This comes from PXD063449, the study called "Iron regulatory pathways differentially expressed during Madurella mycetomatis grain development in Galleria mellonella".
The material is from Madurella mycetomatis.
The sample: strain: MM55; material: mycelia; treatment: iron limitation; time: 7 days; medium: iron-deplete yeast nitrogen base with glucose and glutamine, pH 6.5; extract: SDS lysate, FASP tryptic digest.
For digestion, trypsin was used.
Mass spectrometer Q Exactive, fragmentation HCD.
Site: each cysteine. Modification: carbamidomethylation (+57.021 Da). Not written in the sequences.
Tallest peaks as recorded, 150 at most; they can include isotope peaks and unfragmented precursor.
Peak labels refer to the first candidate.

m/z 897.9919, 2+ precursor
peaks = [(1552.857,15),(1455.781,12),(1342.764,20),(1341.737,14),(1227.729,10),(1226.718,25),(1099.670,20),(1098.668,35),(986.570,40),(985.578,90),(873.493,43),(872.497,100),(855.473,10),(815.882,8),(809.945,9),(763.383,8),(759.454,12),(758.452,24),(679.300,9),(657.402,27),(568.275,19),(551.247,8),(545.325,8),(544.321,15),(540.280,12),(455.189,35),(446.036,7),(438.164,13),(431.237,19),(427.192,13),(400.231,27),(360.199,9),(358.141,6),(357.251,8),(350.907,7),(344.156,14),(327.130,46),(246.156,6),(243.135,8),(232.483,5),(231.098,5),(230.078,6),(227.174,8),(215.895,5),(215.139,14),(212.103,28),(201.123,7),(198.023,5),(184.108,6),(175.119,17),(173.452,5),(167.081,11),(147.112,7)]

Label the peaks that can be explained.
175.119 is y1, 246.156 is y2, 360.199 is y3, 431.237 is y4, 544.321 is y5, 657.402 is y6, 758.452 is y7, 872.497 is y8, 985.578 is y9, 1098.668 is y10, 1226.718 is y11, 1341.737 is y12, 1455.781 is y13, 1552.857 is y14, 243.135 is b2, 855.473 is y8-17, 551.247 is b5-18, 679.300 is b6-18, 215.139 is a2, 184.108 is int. PN-28, 212.103 is int. PN, 227.174 is int. LI, 230.078 is int. ND, 327.130 is int. PND, 455.189 is int. PNDQ, 568.275 is int. PNDQL, 545.325 is y5 13C, 759.454 is y7 13C, 873.493 is y8 13C, 1099.670 is y10 13C, 1227.729 is y11 13C

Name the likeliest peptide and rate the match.
LEPNDQLINTLLANAR
Probability: 99%

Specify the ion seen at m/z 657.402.
What appears at m/z 657.402 is y6, namely the last 6 residues (LLANAR), charge 1+.